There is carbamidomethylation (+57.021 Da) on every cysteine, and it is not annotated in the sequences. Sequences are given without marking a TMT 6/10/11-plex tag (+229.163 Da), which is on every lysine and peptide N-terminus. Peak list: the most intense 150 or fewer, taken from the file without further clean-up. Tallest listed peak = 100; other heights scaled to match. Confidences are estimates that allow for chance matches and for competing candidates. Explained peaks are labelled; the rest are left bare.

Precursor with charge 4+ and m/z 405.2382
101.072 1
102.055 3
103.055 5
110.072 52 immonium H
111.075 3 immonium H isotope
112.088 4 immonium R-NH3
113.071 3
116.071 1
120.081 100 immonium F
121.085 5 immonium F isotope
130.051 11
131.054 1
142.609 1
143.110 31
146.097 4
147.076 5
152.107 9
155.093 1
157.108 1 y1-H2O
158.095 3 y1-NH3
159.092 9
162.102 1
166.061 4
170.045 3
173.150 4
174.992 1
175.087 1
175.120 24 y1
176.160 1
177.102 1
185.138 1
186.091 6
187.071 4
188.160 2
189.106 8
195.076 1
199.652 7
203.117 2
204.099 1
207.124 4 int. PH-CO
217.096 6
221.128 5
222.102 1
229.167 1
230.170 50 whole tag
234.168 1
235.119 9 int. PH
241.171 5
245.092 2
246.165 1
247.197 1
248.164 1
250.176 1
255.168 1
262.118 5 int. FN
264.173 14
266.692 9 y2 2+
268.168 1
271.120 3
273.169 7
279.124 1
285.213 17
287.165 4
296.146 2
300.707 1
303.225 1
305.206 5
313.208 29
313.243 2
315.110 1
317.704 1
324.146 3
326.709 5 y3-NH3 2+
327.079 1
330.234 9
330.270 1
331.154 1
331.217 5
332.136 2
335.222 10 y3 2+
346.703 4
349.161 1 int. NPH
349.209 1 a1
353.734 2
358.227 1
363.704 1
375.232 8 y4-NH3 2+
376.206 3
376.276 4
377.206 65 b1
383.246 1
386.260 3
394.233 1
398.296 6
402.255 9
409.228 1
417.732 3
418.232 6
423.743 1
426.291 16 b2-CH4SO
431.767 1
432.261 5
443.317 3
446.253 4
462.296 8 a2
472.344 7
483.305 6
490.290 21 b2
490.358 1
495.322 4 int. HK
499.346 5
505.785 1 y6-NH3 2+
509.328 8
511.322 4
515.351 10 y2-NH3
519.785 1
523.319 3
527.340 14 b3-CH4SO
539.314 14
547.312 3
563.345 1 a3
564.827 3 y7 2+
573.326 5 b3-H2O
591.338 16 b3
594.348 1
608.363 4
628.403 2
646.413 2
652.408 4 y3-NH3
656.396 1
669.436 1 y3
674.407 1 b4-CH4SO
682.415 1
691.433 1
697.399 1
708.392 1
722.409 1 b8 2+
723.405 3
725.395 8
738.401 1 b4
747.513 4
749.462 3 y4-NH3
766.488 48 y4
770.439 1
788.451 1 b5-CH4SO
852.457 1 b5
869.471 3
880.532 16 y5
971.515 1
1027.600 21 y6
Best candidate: M(+15.99)LTFNPHKR
ID confidence: firm
Next best: none
Mods: oxidation on M1 | Chemical formula: C67[13C]8H122N18[15N]2O17S | Mass error: +0.6 ppm | Observed mass: 1616.924 Da | Order not fixed by the main ion series: none

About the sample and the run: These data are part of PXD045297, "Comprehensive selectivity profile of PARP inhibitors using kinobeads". The analysed material came from Homo sapiens. Conditions of this sample: material: lysate mix of HEK293, K-562, HepG2 cells and placenta; method: kinobeads pull-down, TMT labelled. Protein cleavage by trypsin.